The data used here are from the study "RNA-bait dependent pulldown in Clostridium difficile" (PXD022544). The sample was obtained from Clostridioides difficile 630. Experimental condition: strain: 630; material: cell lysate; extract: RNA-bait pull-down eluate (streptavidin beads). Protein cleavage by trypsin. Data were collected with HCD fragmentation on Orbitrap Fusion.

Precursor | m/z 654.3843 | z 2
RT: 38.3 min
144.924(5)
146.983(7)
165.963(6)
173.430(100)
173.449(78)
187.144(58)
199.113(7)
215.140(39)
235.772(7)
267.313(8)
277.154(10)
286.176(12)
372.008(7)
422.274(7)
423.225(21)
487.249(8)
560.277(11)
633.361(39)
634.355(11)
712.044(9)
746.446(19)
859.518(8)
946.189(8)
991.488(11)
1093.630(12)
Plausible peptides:
- TLAYLLPIFEK: 99%
Modifications: none; Mass error: +0.3 ppm; Share of listed intensity explained: 41%; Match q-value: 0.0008; Protein match: ATP-dependent RNA helicase (CD630_21060, Q188H5); Location: 53-63; Neutral mass: 1306.754 Da; Order not fixed by the main ion series: T1-L2, Y4-L5, P7-I8, F9-K11
Marked peaks: 423.23 is y3 | 633.36 is y5 | 746.45 is y6 | 1093.63 is y9 | 215.14 is b2 | 286.18 is b3 | 187.14 is a2 | 277.15 is internal-YL